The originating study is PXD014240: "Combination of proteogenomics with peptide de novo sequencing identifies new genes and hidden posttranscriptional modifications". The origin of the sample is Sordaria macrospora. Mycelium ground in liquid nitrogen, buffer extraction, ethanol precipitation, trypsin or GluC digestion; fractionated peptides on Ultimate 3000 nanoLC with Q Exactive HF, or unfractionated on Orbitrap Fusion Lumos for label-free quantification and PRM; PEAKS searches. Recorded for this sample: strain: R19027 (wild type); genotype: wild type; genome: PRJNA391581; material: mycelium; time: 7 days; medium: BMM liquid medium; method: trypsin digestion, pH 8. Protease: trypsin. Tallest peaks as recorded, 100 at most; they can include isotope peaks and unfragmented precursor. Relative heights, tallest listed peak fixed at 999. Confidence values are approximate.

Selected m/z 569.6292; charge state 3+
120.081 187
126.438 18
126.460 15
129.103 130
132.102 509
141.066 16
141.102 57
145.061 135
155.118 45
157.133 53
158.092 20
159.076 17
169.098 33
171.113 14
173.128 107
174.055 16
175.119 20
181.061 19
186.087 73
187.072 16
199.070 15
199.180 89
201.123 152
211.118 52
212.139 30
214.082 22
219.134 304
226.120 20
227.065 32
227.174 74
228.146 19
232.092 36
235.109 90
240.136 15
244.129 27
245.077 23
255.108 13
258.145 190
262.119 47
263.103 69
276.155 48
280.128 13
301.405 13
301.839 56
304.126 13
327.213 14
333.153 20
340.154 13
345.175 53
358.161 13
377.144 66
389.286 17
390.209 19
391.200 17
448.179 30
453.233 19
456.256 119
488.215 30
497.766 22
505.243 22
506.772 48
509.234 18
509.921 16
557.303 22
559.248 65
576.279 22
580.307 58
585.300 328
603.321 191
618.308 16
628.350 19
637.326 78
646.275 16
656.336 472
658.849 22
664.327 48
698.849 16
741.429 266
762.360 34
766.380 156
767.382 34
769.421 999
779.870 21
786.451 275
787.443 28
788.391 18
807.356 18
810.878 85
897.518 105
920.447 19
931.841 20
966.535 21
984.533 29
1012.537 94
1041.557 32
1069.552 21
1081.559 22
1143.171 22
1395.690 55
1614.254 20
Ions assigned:
y1: 132.102
y2: 219.134
y3: 276.155
b2: 228.146
b3: 327.213
b4: 456.256
b5: 585.300
b6: 656.336
b7: 769.421
b8: 897.518
b9: 1012.537
b9²⁺: 506.772
b10²⁺: 580.307
b11²⁺: 637.326
b15²⁺: 788.391
y2-H2O: 201.123
y3-H2O: 258.145
y4-H2O: 345.175
y9-H2O: 920.447
b2-NH3: 211.118
b9-H2O²⁺: 497.766
b12-NH3²⁺: 664.327
b15-NH3²⁺: 779.870
a5: 557.303
a7: 741.429
AS-H2O internal: 141.066
SG internal: 145.061
NA-CO internal: 158.092
AS internal: 159.076
NA internal: 186.087
SGS-H2O internal: 214.082
SGS internal: 232.092
DF-CO internal: 235.109
KD internal: 244.129
FN internal: 262.119
DF internal: 263.103
FNA internal: 333.153
VEE internal: 358.161
DFN internal: 377.144
KDF internal: 391.200
DFNA internal: 448.179
KDFN internal: 505.243
immonium F: 120.081
Likeliest peptide: ARVEEALKDFNASGSL 99%
Mods: none
Precursor mass error: +1.3 ppm
Matched intensity: 68%
Bonds covered: 13 of 15
Protein match: Fructose-bisphosphate aldolase (SMACR_08213, A0A8S8ZDL3)
Position in protein: 347-362
Order not fixed by the main ion series: A1-R2, A12-S13